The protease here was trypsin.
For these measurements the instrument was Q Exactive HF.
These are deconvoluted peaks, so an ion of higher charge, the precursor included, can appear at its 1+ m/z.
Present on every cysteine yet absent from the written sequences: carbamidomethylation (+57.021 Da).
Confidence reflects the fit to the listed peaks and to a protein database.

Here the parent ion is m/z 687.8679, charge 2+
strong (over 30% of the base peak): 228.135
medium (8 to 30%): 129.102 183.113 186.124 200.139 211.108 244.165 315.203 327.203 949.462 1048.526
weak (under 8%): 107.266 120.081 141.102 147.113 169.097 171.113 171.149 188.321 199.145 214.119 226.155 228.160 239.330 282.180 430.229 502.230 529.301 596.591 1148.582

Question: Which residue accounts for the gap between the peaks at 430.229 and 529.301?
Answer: Here the gap is 99.072, a match for valine (V) with its residue mass of 99.068.

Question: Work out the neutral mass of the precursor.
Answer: In daltons, 1373.721, from (m/z − 1.00728) × 2.

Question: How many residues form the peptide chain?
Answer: It has 13 residues.

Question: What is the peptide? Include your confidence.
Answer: {"INVVDGFTVDAPK": "secure"}

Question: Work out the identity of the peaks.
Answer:
120.081  immonium F
129.102  y1-H2O
141.102  internal AP-CO
147.113  y1
169.097  internal AP
171.149  internal VV-CO
186.124  internal NV-CO
199.145  internal VV
200.139  a2
211.108  b2-NH3
214.119  internal NV
226.155  y2-H2O
228.135  b2
244.165  y2
315.203  y3
327.203  b3
430.229  y4
529.301  y5
949.462  y9
1048.526  y10

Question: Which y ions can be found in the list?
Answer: y1, y2, y3, y4, y5, y9 and y10.